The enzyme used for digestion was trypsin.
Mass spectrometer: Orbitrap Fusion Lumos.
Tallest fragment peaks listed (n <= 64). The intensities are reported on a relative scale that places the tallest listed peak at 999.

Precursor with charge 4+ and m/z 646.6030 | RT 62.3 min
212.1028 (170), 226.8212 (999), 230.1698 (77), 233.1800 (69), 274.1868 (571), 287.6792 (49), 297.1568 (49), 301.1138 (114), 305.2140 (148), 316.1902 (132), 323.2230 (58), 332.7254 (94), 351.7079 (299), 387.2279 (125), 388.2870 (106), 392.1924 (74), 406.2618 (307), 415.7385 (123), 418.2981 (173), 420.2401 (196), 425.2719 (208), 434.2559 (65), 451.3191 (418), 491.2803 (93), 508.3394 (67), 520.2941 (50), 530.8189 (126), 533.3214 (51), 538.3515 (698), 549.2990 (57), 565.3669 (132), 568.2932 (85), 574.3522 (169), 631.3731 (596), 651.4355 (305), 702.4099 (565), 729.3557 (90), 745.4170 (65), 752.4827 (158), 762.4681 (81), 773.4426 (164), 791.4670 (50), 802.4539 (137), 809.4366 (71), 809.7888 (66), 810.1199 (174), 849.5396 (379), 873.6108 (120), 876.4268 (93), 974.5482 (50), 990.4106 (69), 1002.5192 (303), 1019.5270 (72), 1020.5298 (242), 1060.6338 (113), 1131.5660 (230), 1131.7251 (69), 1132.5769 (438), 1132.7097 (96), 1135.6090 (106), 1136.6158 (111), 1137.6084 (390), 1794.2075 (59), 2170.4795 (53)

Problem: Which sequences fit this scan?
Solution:
* [TMTpro]-TPAGAAGGDLSGTYPNPTISK[TMTpro] - 0.99

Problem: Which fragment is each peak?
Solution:
451.3191 y1+ +K[TMTpro]
538.3515 y2+ +S
651.4355 y3+ +I
752.4827 y4+ +T
849.5396 y5+ +P
425.2719 y5++
1060.6338 y7+ +PN
530.8189 y7++
406.2618 b1+ +[TMTpro]-T
574.3522 b3+ +PA
631.3731 b4+ +G
702.4099 b5+ +A
773.4426 b6+ +A
1002.5192 b9+ +GGD
297.1568 int PAGA
301.1138 int AGGD
305.2140 whole tag